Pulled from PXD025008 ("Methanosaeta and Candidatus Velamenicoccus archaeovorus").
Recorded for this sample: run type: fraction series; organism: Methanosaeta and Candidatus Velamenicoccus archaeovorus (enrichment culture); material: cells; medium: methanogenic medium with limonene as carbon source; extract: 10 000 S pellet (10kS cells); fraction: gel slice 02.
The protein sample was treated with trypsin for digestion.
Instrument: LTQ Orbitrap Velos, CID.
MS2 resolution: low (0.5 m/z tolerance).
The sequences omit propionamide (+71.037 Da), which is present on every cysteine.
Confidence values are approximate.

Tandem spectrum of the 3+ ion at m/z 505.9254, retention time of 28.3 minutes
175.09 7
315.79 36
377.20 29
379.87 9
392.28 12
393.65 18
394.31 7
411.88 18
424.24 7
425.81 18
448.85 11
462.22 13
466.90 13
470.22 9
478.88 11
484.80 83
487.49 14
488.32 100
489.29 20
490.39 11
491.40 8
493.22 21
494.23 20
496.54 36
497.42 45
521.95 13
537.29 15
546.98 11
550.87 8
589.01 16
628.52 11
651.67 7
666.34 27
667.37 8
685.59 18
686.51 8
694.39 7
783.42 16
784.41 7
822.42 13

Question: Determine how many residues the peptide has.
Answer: 12 amino acid residues.

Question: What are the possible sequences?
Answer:
#1 RKDFM(ox)GVELYNK | confident, 99%

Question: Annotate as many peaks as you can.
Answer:
424.24: y3 +YNK
537.29: y4 +L
666.34: y5 +E
822.42: y7 +GV
411.88: y7++
484.80: y8++ +M(ox)
694.39: b5
425.81: b7++ +GV
546.98: b9++ +EL
628.52: b10++ +Y
685.59: b11++ +N
667.37: y5 13C